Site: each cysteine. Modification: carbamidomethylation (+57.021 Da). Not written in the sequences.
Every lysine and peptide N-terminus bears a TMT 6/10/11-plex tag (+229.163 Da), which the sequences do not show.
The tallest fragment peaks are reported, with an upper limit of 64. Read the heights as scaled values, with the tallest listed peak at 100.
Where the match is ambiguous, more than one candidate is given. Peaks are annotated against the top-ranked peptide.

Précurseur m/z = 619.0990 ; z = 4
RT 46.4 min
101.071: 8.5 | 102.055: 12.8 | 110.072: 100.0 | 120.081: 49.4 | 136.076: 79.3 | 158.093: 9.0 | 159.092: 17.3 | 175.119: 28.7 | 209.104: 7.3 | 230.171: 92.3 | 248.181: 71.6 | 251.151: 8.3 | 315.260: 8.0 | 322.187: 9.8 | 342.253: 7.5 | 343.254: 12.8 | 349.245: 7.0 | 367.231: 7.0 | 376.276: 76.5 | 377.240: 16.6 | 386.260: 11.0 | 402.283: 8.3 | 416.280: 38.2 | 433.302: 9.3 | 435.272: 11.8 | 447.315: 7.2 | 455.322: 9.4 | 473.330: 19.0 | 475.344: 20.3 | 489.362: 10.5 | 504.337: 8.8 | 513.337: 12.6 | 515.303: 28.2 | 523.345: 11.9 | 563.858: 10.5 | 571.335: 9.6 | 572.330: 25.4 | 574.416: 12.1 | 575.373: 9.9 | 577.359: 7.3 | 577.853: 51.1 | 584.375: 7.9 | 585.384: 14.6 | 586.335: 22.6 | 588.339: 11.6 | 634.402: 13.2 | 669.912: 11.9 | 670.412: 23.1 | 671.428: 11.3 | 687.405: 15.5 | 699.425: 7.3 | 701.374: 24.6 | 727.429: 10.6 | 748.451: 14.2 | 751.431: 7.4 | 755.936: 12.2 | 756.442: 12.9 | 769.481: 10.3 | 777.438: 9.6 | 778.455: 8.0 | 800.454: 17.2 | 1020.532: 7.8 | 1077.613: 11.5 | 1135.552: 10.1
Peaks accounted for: 175.119 y1 +R, 322.187 y2 +F, 435.272 y3 +L, 572.330 y4 +H, 701.374 y5 +E, 800.454 y6 +V, 1020.532 y8 +GY, 1135.552 y9 +N(+0.98), 377.240 b1 +F, 416.280 b3++ +PK, 513.337 b5++ +PP, 577.853 b6++ +E, 634.402 b7++ +I, 669.912 b8++ +A, 727.429 b9++ +N(+0.98), 755.936 b10++ +G, 158.093 y1-NH3, 349.245 a1, 251.151 int(HL), 455.322 int(PK), 102.055 imm. E, 110.072 imm. H, 120.081 imm. F, 136.076 imm. Y, 230.171 whole tag, 756.442 b10++ iso1
Peptide: FPKPPEIAN(+0.98)GYVEHLFR 0.99
Elemental formula: C112[13C]8H179N25[15N]2O29 | Calculated mass: 2472.3571 Da | Precursor error: +4.0 ppm | Matched intensity: 54% | Source protein: Haptoglobin-related protein (HPR, P00739)

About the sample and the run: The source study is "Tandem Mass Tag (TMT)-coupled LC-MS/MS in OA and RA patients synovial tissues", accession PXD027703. organism=Homo sapiens. Sample details: run type: fraction series; material: synovial tissue; mixed groups: rheumatoid arthritis pools and osteoarthritis pools; extract: high pH reversed-phase peptide fraction. The enzyme used for digestion was trypsin. MS instrument: Q Exactive | fragmentation: HCD.